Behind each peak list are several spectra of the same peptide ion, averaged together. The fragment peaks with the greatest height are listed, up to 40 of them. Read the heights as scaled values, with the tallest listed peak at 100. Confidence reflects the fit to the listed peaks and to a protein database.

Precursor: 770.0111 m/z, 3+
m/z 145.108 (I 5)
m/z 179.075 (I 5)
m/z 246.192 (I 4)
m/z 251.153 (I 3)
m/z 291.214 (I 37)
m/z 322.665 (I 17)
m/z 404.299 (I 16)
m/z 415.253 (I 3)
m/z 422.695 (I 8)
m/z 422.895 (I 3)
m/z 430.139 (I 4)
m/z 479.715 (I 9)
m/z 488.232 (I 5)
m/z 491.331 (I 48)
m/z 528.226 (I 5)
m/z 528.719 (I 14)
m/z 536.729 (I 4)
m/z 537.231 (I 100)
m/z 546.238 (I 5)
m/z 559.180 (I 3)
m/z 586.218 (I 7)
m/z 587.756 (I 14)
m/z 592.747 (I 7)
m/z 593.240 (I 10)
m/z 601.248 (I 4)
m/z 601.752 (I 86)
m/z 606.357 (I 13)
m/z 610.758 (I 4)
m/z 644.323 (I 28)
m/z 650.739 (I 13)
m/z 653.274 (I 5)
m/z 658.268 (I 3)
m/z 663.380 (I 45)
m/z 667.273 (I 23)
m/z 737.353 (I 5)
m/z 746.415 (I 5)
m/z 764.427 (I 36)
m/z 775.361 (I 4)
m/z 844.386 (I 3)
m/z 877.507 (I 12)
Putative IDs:
1. [+144.1021]-NRNDMS[+79.9663]NDEMLTGDSIK[+144.1021] (near certain)
PTMs: an iTRAQ 4-plex tag on the N-terminus, phosphorylation on S6 and an iTRAQ 4-plex tag on K17
Formula: C83[13C]6H151N26[15N]2O37PS2
Bond coverage: 12 of 16
Labelled peaks: whole tag 145.108; y1 291.214; b4 2+ 322.665; y2 404.299; b2 415.253; b6-H3PO4 2+ 422.695; b7-H3PO4 2+ 479.715; y3 491.331; b8-H3PO4 2+ 537.231; b8 2+ 586.218; b9-H3PO4 2+ 601.752; y4 606.357; b4 644.323; b9 2+ 650.739; y5 663.380; b10-H3PO4 2+ 667.273; parent-H3PO4 3+ 737.353; y6-H2O 746.415; y6 764.427; b5 775.361; b6-H3PO4 844.386; y7 877.507

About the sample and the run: The sample was obtained from Plasmodium falciparum. The fragments were produced by HCD.